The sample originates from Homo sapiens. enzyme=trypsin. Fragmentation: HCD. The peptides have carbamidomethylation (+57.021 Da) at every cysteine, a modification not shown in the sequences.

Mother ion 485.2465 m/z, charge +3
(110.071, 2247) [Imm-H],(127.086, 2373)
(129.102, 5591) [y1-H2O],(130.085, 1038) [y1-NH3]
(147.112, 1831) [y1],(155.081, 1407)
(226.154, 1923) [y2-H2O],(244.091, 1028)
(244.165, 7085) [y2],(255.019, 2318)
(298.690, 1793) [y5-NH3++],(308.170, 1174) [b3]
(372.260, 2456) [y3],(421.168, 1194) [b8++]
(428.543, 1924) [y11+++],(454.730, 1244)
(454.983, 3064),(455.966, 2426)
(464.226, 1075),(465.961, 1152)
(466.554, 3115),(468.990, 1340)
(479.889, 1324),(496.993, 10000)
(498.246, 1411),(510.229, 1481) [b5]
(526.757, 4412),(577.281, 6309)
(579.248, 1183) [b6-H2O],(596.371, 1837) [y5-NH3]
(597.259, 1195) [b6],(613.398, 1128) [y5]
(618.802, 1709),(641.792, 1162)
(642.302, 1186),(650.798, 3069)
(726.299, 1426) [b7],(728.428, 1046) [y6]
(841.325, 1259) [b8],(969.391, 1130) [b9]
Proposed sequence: LGHSDSEDQLKPK, probability 99%
Monoisotopic mass: 1452.7209 Da
Source protein: E3 ubiquitin-protein ligase HERC2 (HERC2, O95714)
Residues: 4123-4135
Species: Homo sapiens
Precursor neutral mass: 1452.718 Da